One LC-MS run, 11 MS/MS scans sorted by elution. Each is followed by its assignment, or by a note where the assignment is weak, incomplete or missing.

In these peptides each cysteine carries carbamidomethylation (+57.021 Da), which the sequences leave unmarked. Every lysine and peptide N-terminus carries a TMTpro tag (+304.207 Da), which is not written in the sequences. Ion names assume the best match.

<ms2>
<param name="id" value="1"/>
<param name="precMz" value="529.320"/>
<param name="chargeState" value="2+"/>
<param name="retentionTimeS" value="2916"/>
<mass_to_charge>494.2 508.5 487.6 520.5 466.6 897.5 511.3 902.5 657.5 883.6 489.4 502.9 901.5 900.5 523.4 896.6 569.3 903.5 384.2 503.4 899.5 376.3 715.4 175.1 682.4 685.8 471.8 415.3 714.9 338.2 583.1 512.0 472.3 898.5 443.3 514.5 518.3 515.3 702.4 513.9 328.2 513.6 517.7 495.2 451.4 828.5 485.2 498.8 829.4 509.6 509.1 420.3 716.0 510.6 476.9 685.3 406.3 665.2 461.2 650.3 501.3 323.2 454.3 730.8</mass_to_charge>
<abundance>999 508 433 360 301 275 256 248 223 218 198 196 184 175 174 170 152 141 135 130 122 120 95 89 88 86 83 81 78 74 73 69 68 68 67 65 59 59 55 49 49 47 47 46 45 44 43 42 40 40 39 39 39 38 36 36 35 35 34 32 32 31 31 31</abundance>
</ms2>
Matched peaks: 520.5 (parent-H2O 2+), 657.5 (b4), 883.6 (b6), 489.4 (b2), 569.3 (y5), 384.2 (y3-NH3), 376.3 (b1), 175.1 (y1), 682.4 (y6), 472.3 (y4), 454.3 (y4-H2O)
What it could be:
  ALPAPER, 75%

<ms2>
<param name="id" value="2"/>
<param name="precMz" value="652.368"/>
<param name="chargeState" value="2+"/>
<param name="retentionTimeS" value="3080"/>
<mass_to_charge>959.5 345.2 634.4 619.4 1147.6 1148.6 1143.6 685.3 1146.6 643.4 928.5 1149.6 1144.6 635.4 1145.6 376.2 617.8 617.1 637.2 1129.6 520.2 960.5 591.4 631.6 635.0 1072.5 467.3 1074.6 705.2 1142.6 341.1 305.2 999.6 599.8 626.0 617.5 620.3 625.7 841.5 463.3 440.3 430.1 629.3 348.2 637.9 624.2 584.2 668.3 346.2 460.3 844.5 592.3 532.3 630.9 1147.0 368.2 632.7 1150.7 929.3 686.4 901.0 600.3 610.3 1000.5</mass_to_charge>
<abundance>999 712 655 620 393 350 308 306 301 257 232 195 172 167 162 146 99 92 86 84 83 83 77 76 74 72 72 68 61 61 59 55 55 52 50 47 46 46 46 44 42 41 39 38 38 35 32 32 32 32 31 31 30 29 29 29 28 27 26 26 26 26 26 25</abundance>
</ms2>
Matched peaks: 959.5 (b8), 345.2 (y3), 619.4 (b4), 685.3 (y7), 643.4 (parent-H2O 2+), 928.5 (y10), 376.2 (b1), 1129.6 (b10), 520.2 (b3), 960.5 (b8 M+1), 591.4 (a4), 1072.5 (b9), 620.3 (b4 M+1), 841.5 (y9), 463.3 (b2), 348.2 (a1), 668.3 (y7-NH3), 460.3 (y4), 844.5 (b7), 929.3 (y10 M+1), 686.4 (y7 M+1)
What it could be:
  ASGVPGADIGR, 99%

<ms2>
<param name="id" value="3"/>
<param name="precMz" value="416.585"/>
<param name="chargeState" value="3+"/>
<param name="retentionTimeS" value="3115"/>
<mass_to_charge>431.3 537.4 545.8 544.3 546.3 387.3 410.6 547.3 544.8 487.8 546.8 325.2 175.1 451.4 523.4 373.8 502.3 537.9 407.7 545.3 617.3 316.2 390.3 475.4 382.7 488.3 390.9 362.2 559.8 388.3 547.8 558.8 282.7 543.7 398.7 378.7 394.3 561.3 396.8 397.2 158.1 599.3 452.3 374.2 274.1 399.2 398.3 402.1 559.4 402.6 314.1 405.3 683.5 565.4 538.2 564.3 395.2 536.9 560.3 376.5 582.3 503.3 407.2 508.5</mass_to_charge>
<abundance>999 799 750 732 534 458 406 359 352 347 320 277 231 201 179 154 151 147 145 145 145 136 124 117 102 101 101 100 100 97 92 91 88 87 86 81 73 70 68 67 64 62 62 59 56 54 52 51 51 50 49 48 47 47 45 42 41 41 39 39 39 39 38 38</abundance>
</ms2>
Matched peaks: 431.3 (b5 2+), 537.4 (b7 2+), 387.3 (y3), 410.6 (parent-H2O 3+), 487.8 (b6 2+), 175.1 (y1), 373.8 (b4 2+), 502.3 (y4), 617.3 (y5), 316.2 (b3 2+), 475.4 (b2), 362.2 (b1), 388.3 (y3 M+1), 158.1 (y1-NH3), 599.3 (y5-H2O), 274.1 (y2), 503.3 (y4 M+1)
What it could be:
  GLRDDLVR, 99%

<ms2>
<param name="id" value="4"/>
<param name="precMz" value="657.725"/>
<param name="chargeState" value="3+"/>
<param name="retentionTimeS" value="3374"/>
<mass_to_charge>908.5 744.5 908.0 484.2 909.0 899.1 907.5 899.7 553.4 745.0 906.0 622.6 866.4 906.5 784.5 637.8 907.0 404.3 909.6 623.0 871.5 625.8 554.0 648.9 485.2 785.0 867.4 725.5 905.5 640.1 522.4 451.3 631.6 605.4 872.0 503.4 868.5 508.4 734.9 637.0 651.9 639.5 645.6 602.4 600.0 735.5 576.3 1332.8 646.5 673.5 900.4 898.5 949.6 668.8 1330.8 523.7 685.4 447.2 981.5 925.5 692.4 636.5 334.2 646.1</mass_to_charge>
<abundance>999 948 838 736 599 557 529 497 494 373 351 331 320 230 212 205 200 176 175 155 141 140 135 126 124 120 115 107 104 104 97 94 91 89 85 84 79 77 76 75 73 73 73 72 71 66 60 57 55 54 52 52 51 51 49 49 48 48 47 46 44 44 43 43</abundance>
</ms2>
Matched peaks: 744.5 (b9 2+), 484.2 (y4), 899.1 (b12 2+), 553.4 (b5 2+), 866.4 (y8), 784.5 (y12 2+), 404.3 (b1), 485.2 (y4 M+1), 867.4 (y8 M+1), 503.4 (b2), 734.9 (y11 2+), 651.9 (parent-H2O 3+), 645.6 (a4), 602.4 (b3), 673.5 (b4), 685.4 (y10 2+)
What it could be:
  VVVAKPGLDGHDR, 99%

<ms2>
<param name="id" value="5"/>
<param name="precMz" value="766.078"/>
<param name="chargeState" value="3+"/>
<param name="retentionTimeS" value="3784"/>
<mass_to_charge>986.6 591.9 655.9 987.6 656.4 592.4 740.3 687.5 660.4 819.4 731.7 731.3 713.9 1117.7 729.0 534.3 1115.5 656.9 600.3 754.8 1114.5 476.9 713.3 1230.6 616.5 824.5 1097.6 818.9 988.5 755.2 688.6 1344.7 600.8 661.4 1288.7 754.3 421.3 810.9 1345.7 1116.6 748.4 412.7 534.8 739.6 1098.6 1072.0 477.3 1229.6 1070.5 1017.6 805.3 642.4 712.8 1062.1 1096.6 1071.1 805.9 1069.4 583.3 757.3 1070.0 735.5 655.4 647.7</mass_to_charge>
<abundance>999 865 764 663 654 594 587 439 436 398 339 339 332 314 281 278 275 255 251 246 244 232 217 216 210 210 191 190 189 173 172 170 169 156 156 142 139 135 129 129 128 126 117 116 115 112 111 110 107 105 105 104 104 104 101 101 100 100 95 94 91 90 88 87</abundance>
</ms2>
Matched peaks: 986.6 (y9), 591.9 (b8 2+), 655.9 (b9 2+), 987.6 (y9 M+1), 687.5 (b4), 660.4 (y6), 819.4 (b12 2+), 534.3 (b7 2+), 1114.5 (y10), 476.9 (b6 2+), 616.5 (b3), 824.5 (b5), 1097.6 (y10-NH3), 688.6 (b4 M+1), 1344.7 (y12), 661.4 (y6 M+1), 1345.7 (y12 M+1), 412.7 (b5 2+), 1098.6 (y10-NH3 M+1), 1229.6 (y11), 805.3 (y14 2+), 642.4 (y6-H2O), 1096.6 (y10-H2O)
What it could be:
  VLVAHQDDQPNDTGTLIR, 90%

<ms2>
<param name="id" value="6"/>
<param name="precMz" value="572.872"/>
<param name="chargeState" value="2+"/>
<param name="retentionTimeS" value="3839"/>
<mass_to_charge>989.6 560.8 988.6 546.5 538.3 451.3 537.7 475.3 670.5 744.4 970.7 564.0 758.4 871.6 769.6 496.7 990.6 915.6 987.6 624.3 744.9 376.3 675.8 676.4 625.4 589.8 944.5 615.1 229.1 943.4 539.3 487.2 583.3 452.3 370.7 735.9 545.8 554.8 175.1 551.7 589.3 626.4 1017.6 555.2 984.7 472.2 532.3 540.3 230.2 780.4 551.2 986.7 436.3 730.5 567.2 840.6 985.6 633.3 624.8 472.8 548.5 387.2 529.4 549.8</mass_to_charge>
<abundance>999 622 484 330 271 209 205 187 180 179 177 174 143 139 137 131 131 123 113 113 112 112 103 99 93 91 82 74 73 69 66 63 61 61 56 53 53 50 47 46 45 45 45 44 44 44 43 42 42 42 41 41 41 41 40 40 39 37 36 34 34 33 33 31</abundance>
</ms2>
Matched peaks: 475.3 (b2), 670.5 (y6), 970.7 (b7), 564.0 (parent-H2O 2+), 758.4 (b5), 871.6 (b6), 769.6 (y7), 376.3 (b1), 175.1 (y1), 730.5 (a5), 387.2 (y3)
What it could be:
  AVPSVIVR, 90%

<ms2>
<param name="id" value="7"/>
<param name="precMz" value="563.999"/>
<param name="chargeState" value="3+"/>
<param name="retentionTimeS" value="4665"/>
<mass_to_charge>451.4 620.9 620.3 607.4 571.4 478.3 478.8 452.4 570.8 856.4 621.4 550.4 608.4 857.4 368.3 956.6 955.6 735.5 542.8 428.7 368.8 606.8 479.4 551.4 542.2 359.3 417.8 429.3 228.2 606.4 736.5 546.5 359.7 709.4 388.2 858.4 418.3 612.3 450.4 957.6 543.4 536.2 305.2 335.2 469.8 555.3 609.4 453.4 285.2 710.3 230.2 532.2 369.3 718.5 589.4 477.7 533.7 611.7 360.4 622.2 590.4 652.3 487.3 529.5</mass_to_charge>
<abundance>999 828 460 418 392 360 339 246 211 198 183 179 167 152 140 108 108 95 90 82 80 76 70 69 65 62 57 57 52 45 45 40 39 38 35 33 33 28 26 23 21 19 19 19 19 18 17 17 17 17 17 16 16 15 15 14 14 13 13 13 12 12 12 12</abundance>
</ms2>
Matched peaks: 451.4 (y1), 620.3 (b9 2+ or y9 2+), 607.4 (y3), 478.3 (b6 2+), 570.8 (b8 2+), 856.4 (b5), 550.4 (y2), 608.4 (y3 M+1), 368.3 (y4 2+), 955.6 (b6), 735.5 (y4), 542.8 (b7 2+), 428.7 (b5 2+), 551.4 (y2 M+1), 417.8 (y5 2+), 736.5 (y4 M+1), 709.4 (b4), 710.3 (b4 M+1)
What it could be:
  FEAGFVQGVK, 99%

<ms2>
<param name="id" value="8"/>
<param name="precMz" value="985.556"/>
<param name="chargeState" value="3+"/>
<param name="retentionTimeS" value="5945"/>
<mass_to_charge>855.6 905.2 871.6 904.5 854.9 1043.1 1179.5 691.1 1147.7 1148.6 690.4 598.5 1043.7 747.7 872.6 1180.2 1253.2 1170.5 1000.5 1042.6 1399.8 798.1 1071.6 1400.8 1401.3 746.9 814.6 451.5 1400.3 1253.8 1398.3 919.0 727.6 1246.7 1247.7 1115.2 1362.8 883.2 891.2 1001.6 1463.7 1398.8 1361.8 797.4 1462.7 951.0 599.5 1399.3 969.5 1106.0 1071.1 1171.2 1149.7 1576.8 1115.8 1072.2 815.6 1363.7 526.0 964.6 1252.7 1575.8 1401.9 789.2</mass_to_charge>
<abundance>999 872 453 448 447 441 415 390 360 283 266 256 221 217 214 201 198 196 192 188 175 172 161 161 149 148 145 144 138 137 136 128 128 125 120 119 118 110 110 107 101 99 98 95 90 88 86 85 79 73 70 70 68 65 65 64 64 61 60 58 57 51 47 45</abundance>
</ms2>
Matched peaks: 871.6 (y5), 904.5 (b11 2+), 854.9 (b10 2+), 1179.5 (b16 2+), 1147.7 (y7), 1148.6 (y7 M+1), 690.4 (b7 2+), 598.5 (y2), 872.6 (y5 M+1), 1000.5 (y6), 1042.6 (b13 2+), 746.9 (b8 2+), 814.6 (y4), 451.5 (y1), 727.6 (y3), 1246.7 (y8), 1247.7 (y8 M+1), 1362.8 (b7-NH3), 1001.6 (y6 M+1), 1463.7 (y10 M+1), 1361.8 (y9), 797.4 (b9 2+ or y4-NH3), 1462.7 (y10), 599.5 (y2 M+1), 1071.1 (b14 2+), 815.6 (y4 M+1), 1363.7 (b7-NH3 M+1), 526.0 (b4 2+), 1252.7 (b17 2+), 1575.8 (y11)
What it could be:
  AKLELTDITDVFEGSEFK, 99%

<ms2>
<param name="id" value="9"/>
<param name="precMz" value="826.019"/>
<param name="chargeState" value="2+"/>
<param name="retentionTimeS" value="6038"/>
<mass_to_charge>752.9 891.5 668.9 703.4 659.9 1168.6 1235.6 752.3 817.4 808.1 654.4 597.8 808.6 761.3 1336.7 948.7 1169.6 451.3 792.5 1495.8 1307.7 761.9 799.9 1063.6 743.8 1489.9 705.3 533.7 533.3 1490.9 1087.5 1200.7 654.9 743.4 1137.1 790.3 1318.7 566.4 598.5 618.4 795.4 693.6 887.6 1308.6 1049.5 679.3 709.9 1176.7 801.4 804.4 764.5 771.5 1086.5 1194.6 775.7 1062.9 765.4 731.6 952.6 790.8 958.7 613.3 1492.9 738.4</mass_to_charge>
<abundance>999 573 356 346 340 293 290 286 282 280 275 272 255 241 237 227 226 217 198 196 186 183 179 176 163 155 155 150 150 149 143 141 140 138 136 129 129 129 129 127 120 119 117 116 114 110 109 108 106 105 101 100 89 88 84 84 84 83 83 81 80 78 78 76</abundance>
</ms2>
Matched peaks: 703.4 (b4), 948.7 (y6), 451.3 (y1), 1063.6 (y7), 1087.5 (b8), 1200.7 (b9), 693.6 (y3), 887.6 (b6), 1176.7 (y8), 764.5 (y4), 958.7 (b7)
What it could be:
  GLLDLAAELK, 90%

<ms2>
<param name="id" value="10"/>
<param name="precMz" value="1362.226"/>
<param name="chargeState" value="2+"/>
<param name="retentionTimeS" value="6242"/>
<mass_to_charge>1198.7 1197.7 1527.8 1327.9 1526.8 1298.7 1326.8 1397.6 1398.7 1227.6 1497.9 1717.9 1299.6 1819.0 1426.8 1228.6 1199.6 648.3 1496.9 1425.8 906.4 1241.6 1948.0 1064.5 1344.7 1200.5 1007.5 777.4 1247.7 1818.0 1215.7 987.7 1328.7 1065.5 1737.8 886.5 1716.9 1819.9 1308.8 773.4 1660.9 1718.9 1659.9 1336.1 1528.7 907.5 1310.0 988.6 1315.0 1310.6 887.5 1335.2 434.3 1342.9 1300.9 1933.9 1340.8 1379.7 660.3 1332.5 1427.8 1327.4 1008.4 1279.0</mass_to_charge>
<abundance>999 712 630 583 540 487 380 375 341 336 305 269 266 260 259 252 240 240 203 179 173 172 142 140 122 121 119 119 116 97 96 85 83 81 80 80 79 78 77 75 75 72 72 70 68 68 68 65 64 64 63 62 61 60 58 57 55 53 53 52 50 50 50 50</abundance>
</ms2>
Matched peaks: 1197.7 (y11), 1527.8 (b11 M+1), 1526.8 (b11), 1298.7 (b9), 1326.8 (y12), 1397.6 (b10), 1398.7 (b10 M+1), 1227.6 (b8), 1299.6 (b9 M+1), 1228.6 (b8 M+1), 648.3 (b3), 1496.9 (y14), 1425.8 (y13), 906.4 (b5), 1064.5 (b7), 1007.5 (b6), 777.4 (b4), 1818.0 (y17), 987.7 (y9), 1065.5 (b7 M+1), 886.5 (y8), 1716.9 (y16), 1308.8 (y12-H2O), 773.4 (y7), 1660.9 (y15 M+1), 1659.9 (y15), 907.5 (b5 M+1), 988.6 (y9 M+1), 434.3 (b1), 1933.9 (b15-NH3), 1379.7 (b10-H2O), 660.3 (y6), 1008.4 (b6 M+1)
What it could be:
  EVDEETGYAVEPLTLLGIDSLR, 99%

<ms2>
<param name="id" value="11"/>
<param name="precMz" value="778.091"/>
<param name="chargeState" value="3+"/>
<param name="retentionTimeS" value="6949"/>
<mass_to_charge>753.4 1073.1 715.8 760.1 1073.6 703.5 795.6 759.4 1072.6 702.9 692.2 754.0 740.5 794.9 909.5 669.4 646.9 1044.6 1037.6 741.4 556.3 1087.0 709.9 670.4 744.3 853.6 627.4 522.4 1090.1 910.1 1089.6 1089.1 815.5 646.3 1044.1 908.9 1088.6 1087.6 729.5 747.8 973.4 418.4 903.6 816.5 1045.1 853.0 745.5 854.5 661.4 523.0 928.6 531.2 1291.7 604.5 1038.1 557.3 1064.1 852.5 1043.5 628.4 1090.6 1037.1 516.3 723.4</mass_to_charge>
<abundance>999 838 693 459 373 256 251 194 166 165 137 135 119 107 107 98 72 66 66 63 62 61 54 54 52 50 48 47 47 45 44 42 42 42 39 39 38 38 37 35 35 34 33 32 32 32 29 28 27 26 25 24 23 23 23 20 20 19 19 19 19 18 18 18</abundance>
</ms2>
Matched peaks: 1073.1 (b18 2+), 759.4 (b12 2+), 702.9 (b11 2+), 794.9 (b13 2+), 744.3 (y7), 815.5 (y8), 418.4 (b1), 903.6 (b6), 661.4 (b4), 928.6 (y9), 1291.7 (b10), 604.5 (b3), 516.3 (y5)
What it could be:
  LSVGIESADDLIADLQQALG, 90%

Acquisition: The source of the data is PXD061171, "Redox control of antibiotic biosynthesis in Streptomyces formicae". Sample species: Streptomyces formicae. The sample: material: whole-cell biomass; medium: SFM agar; time: 5 days growth. Digestion enzyme: trypsin. Instrument and fragmentation method: Orbitrap Eclipse, CID. Expect fragment mass errors of up to 0.5 m/z.